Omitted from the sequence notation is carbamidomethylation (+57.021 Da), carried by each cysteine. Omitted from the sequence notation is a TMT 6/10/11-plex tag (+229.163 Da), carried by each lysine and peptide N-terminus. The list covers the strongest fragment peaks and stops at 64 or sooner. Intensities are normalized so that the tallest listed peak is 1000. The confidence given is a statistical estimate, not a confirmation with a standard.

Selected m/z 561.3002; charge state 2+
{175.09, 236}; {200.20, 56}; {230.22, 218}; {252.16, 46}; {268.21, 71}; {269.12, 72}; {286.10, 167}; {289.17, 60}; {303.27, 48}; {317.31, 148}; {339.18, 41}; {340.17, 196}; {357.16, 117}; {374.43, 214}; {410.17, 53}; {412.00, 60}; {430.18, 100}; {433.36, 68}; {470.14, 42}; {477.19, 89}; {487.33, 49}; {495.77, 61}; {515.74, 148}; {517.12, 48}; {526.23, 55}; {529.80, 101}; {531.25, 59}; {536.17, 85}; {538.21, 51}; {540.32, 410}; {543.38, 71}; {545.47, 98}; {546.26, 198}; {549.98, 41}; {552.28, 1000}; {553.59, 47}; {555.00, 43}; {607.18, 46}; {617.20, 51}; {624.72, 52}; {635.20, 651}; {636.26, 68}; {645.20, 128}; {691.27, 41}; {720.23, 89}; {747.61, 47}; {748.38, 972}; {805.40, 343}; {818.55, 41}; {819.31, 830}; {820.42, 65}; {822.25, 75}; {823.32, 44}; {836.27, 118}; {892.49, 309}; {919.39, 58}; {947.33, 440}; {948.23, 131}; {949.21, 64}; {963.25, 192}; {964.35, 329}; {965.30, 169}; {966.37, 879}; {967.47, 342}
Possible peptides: {"SCSALAQR": "99%"}
Elemental formula: C42[13C]4H81N14[15N]O15S | Calculated mass: 1120.5862 Da | Mass error: -0.3 ppm | Explained intensity: 54% | Bonds covered: 6 of 7 | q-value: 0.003 | Measured neutral mass: 1120.586 Da | Specificity: one end was not made by the enzyme | Residues whose order the peaks leave open: S3-A4
Fragment annotation: 175.09 is y1, 286.10 is y2-NH3, 289.17 is a1, 303.27 is y2, 317.31 is b1, 357.16 is y3-NH3, 374.43 is y3, 477.19 is b2, 487.33 is y4, 536.17 is a3, 546.26 is b3-H2O, 552.28 is precursor-H2O++, 617.20 is b4-H2O, 635.20 is b4, 636.26 is b4 13C, 645.20 is y6, 748.38 is b5, 805.40 is y7, 819.31 is b6, 820.42 is b6 13C, 947.33 is b7, 948.23 is b7 13C

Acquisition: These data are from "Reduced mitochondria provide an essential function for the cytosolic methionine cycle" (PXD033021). The sample analysed here came from Paratrimastix pyriformis. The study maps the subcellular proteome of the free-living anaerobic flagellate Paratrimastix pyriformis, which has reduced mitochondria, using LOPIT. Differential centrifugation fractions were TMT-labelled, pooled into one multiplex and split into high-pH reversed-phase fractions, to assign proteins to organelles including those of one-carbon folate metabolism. Sample details: material: cells; tmt channels: differential centrifugation subcellular fractions (LOPIT). enzyme=trypsin. Fragment spectra were generated by CID and measured on Orbitrap Fusion. Expect fragment mass errors of up to 0.5 m/z.